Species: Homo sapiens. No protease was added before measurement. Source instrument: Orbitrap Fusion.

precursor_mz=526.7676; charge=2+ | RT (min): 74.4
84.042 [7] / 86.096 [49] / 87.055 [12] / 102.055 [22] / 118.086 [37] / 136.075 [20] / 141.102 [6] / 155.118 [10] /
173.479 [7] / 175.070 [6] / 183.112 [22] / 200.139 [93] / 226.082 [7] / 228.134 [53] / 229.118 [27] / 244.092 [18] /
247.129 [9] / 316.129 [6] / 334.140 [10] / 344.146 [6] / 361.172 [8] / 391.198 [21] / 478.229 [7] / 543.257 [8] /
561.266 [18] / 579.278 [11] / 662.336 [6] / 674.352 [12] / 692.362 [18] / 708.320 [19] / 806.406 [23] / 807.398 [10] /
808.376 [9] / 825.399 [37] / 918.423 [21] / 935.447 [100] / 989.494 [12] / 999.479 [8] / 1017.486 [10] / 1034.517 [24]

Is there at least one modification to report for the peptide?
Modifications to report: none.

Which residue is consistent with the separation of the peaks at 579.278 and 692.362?
The peaks are 113.084 apart, matching leucine or isoleucine (L/I) with residue mass 113.084.

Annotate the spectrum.
86.096: imm. L/I | 87.055: a1 | 102.055: imm. E | 118.086: y1 | 136.075: imm. Y | 200.139: a2 | 226.082: internal-NE-18 | 228.134: b2 | 229.118: y2-18 | 244.092: internal-NE | 247.129: y2 | 344.146: y3-17 | 361.172: y3 | 391.198: b3 | 478.229: b4 | 561.266: b5-18 | 579.278: b5 | 662.336: y6 | 674.352: b6-18 | 692.362: b6 | 806.406: b7 | 808.376: y7-17 | 825.399: y7 | 918.423: b8-17 | 935.447: b8

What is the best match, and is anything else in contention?
NIYSTLNEV, firm, 99%